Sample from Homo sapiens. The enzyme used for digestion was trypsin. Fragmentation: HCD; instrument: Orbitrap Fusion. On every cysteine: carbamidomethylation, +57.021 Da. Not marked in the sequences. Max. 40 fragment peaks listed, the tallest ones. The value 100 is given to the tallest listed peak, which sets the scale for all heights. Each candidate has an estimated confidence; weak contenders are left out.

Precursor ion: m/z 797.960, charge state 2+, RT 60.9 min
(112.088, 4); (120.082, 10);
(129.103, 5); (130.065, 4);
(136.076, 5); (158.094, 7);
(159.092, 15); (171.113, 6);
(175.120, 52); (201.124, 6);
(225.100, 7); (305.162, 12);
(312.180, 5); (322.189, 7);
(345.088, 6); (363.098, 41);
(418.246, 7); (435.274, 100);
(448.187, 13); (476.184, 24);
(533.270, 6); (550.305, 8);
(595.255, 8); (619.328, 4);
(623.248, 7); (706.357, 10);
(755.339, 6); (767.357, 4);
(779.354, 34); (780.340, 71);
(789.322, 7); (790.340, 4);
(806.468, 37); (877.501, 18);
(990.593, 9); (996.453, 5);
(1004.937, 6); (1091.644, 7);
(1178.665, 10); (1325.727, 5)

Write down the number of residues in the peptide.
The peptide is 16 residues long.

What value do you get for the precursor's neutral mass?
First m/z − 1.00728, then × 2: 1593.905 Da.

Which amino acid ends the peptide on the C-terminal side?
Arginine (R).

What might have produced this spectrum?
VAVFSTLAPGVLHGAR
Reliability: 99%

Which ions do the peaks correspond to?
112.088: imm(R-NH3), 120.082: imm(F), 158.094: y1-NH3, 171.113: b2, 175.120: y1, 806.468: y8, 877.501: y9, 990.593: y10, 1091.644: y11, 1178.665: y12, 1325.727: y13

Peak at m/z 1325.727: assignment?
The ion y13 accounts for m/z 1325.727: the last 13 residues (FSTLAPGVLHGAR), charge 1+.

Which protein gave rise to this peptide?
Integrator complex assembly factor WDR73 (WDR73, Q6P4I2), residues 139 to 154.

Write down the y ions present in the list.
y1, y8, y9, y10, y11, y12 and y13.

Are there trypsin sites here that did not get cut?
No, none.